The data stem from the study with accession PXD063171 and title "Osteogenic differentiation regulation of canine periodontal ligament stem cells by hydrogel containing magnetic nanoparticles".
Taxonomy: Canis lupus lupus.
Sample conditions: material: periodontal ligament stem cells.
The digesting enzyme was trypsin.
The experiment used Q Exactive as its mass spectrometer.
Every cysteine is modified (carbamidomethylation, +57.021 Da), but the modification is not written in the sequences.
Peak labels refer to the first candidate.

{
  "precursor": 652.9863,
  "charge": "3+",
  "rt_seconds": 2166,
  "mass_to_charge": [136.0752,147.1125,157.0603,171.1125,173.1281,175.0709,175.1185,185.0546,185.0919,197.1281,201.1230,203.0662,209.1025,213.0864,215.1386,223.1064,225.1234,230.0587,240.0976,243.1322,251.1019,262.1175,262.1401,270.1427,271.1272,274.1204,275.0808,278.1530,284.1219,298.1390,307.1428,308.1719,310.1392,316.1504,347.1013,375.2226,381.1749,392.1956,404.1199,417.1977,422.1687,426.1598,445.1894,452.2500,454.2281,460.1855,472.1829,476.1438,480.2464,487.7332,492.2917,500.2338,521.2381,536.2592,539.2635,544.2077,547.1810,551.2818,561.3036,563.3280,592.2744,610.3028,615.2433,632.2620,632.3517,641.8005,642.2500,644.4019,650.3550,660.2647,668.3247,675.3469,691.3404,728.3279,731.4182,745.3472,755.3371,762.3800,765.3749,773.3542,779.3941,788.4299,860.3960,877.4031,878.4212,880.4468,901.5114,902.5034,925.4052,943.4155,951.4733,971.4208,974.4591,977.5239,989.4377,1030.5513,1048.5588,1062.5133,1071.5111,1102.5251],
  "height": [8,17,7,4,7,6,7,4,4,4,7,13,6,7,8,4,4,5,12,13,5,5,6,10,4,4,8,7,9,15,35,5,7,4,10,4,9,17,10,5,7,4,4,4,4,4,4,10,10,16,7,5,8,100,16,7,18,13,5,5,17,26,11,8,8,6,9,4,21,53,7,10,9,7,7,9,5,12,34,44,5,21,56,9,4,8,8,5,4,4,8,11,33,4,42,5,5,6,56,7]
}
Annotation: 147.1125 = y1 | 307.1428 = y2 | 422.1687 = y3 | 521.2381 = y4 | 592.2744 = y5 | 691.3404 = y6 | 762.3800 = y7 | 877.4031 = y8 | 974.4591 = y9 | 487.7332 = y9^2 | 1071.5111 = y10 | 536.2592 = y10^2 | 347.1013 = b3 | 476.1438 = b4 | 547.1810 = b5 | 660.2647 = b6 | 773.3542 = b7 | 745.3472 = y7-NH3 | 642.2500 = b6-H2O | 755.3371 = b7-H2O | 171.1125 = internal-AV | 185.0919 = internal-PD-CO | 213.0864 = internal-PD | 284.1219 = internal-PDA | 310.1392 = internal-PPD | 381.1749 = internal-PPDA | 454.2281 = internal-PDAVA | 480.2464 = internal-PPDAV | 551.2818 = internal-PPDAVA
Sequence: CGEEALIIPPDAVAVDCK (99%)
Molecular formula: C83H137N21O29S2
Calculated monoisotopic mass: 1955.9333 Da
Precursor mass error: +2.0 ppm
Explained intensity: 46%
Bond coverage: 15 of 17
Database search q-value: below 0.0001
Neutral mass: 1955.937 Da
Order not fixed by the main ion series: C1-E3